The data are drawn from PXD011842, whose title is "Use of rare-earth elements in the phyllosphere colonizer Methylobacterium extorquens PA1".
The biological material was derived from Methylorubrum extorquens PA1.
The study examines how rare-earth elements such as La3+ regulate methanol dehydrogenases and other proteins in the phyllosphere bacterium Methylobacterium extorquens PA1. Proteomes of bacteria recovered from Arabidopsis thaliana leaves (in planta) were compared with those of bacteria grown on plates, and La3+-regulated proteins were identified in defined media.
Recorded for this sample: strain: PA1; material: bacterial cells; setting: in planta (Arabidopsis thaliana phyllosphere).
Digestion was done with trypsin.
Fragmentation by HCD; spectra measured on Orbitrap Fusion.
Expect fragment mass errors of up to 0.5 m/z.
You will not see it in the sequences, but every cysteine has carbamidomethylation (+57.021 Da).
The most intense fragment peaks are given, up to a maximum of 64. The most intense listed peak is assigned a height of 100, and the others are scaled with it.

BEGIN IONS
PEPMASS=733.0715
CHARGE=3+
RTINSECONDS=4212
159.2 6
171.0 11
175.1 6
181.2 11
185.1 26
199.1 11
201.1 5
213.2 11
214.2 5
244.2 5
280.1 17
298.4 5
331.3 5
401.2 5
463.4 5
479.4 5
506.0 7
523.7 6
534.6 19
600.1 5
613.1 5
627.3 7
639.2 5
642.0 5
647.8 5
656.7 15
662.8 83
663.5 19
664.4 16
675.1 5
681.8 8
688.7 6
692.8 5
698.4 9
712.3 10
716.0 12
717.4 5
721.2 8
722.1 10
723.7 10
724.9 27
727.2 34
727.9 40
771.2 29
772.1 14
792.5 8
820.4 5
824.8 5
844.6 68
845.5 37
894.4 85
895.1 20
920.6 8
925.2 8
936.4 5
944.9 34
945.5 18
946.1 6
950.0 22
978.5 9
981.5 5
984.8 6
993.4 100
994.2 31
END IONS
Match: IVPTVFSEAVSGPGLSPVERR (firm)
Mods: none
Calculated monoisotopic mass: 2196.1903 Da
Matched intensity: 43%
Cleavages seen: 7 of 20
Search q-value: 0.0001
Taxon: Methylorubrum extorquens
Identified fragments: {"y5": 656.7, "y9++": 506.0, "y10++": 534.6, "y15++": 771.2, "y16++": 844.6, "y17++": 894.4, "y19++": 993.4, "b2": 213.2, "y19+++ or b14-H2O++": 662.8, "b9 or y18++": 944.9}